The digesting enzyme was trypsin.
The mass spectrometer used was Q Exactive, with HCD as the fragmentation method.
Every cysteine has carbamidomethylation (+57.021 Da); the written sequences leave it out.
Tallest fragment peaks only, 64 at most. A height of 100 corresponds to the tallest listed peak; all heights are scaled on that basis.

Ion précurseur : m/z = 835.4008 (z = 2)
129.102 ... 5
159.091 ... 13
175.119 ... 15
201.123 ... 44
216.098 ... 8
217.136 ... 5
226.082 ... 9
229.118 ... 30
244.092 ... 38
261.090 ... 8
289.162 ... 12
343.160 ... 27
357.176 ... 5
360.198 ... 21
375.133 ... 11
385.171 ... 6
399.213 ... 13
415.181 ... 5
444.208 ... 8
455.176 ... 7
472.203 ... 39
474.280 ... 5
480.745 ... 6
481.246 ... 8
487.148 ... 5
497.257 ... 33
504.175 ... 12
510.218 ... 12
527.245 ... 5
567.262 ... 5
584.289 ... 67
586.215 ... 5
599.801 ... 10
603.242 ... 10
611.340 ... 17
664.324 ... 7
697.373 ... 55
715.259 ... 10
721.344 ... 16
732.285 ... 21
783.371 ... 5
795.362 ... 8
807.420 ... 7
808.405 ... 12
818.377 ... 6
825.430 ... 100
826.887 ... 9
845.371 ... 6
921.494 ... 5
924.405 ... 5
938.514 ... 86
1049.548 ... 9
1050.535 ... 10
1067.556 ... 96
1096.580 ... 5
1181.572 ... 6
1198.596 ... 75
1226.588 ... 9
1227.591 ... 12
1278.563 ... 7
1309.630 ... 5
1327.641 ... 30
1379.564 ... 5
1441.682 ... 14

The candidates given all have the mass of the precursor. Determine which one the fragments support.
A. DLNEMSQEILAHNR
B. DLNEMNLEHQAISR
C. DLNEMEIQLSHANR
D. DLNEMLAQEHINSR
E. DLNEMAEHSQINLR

The answer is C. In terms of matched b and y ions, the counts are 14 for A, 12 for B, 21 for C, 12 for D and 12 for E.

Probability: 99%
Fragment ions: y1 at 175.119, a2 at 201.123, internal NE-CO at 216.098, internal NE-H2O at 226.082, b2 at 229.118, internal NE at 244.092, internal EM at 261.090, y2 at 289.162, b3 at 343.160, internal LNE at 357.176, y3 at 360.198, internal NEM at 375.133, a4 at 444.208, b4-NH3 at 455.176, b4 at 472.203, y4 at 497.257, internal NEME at 504.175, y5-NH3 at 567.262, y5 at 584.289, b5-NH3 at 586.215, y10²⁺ at 599.801, b5 at 603.242, y11²⁺ at 664.324, y6 at 697.373, b6-NH3 at 715.259, y12²⁺ at 721.344, b6 at 732.285, y7-H2O at 807.420, y7-NH3 at 808.405, y7 at 825.430, precursor-NH3²⁺ at 826.887, b7 at 845.371, y8-NH3 at 921.494, y8 at 938.514, y9-H2O at 1049.548, y9-NH3 at 1050.535, y9 at 1067.556, y10-NH3 at 1181.572, y10 at 1198.596, y11-H2O at 1309.630, y11 at 1327.641, y12 at 1441.682